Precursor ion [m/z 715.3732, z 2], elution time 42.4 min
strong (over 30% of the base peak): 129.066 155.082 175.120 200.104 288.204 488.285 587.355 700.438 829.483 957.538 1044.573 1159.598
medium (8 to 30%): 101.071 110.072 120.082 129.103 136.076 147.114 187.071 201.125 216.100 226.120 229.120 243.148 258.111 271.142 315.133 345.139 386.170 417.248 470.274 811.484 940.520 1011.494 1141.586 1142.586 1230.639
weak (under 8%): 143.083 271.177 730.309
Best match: AGAADSQELVAEIR [99%]
Chemical formula: C59H100N18O23 | Monoisotopic mass: 1428.7209 Da | Intensity explained: 83% | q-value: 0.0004 | From protein: Acetolactate synthase small subunit, mitochondrial (ILV6, P25605) | Position in protein: 187-200 | Organism: Saccharomyces cerevisiae
Peak assignments:
175.120 → y1 +R
288.204 → y2 +I
417.248 → y3 +E
488.285 → y4 +A
587.355 → y5 +V
700.438 → y6 +L
829.483 → y7 +E
957.538 → y8 +Q
1044.573 → y9 +S
1159.598 → y10 +D
1230.639 → y11 +A
129.066 → b2 +AG
200.104 → b3 +A
271.142 → b4 +A
386.170 → b5 +D
730.309 → b8 +SQE
271.177 → y2-NH3
470.274 → y4-H2O
940.520 → y8-NH3
1141.586 → y10-H2O
101.071 → a2
243.148 → a4
143.083 → internal AA
187.071 → internal AD
216.100 → internal SQ
258.111 → internal QE
315.133 → internal GAAD
345.139 → internal SQE

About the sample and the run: The sample under study is from Saccharomyces cerevisiae. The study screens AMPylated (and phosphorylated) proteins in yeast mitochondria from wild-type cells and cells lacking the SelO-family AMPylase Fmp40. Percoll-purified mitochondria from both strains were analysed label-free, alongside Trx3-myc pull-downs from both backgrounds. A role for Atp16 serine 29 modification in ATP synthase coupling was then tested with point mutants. Sample details: material: mitochondria; genotype: fmp40 deletion; method: Orbitrap Exploris 480, DDA positive mode. The digest was prepared with trypsin. Acquired with HCD fragmentation.